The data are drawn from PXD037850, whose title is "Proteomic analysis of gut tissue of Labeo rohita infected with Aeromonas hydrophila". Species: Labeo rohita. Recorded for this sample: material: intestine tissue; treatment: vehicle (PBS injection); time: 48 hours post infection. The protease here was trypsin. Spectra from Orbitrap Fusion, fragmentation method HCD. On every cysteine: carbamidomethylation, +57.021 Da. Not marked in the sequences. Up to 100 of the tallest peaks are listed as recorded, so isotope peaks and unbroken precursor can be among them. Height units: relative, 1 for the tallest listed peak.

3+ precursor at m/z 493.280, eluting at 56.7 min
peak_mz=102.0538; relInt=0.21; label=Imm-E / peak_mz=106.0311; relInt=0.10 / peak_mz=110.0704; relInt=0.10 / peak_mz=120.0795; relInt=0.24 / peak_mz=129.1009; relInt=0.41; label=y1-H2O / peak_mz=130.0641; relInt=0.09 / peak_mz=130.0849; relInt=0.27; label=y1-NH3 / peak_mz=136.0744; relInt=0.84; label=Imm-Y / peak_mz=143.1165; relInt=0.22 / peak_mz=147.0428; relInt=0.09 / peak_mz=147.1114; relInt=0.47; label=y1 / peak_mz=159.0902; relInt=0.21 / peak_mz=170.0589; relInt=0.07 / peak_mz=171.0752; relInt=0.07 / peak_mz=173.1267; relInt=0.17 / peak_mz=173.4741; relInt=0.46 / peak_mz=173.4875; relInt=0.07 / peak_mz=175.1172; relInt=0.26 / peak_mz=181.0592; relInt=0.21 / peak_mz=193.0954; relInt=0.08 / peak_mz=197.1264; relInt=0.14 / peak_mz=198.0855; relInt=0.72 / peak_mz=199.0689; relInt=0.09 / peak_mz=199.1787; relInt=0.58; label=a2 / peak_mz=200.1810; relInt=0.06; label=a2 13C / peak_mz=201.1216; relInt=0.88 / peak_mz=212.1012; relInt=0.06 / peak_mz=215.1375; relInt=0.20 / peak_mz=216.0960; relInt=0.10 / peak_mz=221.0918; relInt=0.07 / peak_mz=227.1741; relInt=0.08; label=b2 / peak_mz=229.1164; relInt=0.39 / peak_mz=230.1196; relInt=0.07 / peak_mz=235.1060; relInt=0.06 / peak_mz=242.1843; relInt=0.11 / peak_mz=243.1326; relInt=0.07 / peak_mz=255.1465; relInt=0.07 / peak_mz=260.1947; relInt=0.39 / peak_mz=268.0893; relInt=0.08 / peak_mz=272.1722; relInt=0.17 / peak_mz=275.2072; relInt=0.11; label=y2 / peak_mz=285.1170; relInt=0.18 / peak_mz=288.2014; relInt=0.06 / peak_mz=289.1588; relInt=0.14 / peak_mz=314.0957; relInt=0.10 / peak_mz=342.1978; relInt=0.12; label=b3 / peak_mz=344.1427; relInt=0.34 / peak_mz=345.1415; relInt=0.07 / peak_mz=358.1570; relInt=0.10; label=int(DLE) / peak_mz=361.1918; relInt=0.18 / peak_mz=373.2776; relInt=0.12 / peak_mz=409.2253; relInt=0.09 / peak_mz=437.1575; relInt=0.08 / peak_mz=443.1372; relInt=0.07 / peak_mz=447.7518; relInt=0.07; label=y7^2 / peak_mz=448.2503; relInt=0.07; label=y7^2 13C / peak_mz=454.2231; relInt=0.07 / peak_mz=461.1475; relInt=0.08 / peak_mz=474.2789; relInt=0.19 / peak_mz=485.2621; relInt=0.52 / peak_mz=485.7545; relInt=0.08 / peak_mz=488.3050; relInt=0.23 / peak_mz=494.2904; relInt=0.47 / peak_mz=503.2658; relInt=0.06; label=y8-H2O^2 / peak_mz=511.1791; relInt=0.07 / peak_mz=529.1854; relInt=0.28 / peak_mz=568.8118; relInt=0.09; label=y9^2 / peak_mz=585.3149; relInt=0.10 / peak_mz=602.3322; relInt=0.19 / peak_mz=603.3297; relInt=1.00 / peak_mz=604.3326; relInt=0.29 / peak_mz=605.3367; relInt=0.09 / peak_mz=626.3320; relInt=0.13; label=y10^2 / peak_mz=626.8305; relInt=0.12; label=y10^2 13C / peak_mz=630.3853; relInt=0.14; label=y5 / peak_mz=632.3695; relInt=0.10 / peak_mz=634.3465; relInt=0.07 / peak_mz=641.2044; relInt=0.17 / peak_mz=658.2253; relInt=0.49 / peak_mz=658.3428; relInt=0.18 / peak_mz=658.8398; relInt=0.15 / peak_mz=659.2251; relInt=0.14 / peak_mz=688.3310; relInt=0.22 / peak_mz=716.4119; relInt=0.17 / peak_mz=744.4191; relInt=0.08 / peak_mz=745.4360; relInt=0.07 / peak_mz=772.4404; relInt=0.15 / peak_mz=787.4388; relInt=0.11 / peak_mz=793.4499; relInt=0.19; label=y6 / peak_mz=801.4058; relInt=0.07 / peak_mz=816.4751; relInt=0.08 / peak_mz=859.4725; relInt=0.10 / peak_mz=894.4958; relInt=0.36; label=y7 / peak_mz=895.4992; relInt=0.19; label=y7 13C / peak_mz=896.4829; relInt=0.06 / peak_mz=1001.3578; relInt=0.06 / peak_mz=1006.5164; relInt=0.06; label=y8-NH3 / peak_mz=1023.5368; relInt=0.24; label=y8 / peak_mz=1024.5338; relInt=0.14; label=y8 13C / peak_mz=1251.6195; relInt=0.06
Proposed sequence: IIDLETYNQLKK
Match probability: 0.99
PTMs: none
Formula: C67H112N16O21
Matched intensity: 27%
Bond coverage: 8 of 11
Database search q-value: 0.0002
Neutral mass: 1476.818 Da
Residues the ladder does not order: N8-L10